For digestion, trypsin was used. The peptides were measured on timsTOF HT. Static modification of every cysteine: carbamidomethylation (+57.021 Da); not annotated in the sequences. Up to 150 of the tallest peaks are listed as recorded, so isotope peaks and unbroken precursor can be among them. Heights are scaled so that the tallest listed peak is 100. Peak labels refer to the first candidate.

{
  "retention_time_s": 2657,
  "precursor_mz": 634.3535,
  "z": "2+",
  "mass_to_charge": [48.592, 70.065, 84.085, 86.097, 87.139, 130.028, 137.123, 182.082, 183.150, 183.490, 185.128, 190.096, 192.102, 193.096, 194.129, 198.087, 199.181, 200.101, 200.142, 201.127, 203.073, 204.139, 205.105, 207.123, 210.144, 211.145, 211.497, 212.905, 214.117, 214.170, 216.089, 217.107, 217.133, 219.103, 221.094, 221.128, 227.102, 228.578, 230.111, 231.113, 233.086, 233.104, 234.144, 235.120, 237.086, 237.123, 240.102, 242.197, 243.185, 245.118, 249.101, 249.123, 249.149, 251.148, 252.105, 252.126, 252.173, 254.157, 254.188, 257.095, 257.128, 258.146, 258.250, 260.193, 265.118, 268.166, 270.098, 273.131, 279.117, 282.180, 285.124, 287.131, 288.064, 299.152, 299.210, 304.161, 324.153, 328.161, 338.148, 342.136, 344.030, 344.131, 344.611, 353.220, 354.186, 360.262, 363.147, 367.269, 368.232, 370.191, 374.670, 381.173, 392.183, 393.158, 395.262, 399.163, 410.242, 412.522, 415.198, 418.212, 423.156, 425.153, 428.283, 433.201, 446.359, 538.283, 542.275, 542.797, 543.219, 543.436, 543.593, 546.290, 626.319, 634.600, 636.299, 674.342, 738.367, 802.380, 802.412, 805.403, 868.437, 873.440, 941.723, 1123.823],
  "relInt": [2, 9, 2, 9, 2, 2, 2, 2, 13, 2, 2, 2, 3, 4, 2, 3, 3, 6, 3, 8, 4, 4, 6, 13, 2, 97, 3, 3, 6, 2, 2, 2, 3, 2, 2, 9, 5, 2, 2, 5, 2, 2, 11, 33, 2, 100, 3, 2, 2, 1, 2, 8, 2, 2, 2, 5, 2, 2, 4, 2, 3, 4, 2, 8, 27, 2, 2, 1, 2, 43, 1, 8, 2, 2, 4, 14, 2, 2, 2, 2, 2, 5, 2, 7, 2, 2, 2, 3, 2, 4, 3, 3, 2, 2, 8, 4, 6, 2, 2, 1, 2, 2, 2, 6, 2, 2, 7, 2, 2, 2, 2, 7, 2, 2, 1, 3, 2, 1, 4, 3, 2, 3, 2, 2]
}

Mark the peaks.
b_3+	282.180
y_2+	304.161
immonium L/I	86.097
immonium P	70.065
y_2-NH3+	287.131
b_4+	395.262
y_4+	546.290
y_3+	433.201
y_6+	802.412
a_3+	254.188
a_4+	367.269
y_7+	873.440
y_5+	674.342
b_2+	185.128
y_3-H2O+	415.198

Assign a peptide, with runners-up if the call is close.
LAPLAQQLEER
Confidence: almost certain, 99%
Other candidates: none

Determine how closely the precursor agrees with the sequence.
The calculated m/z is 634.3539, so the error is -0.6 ppm.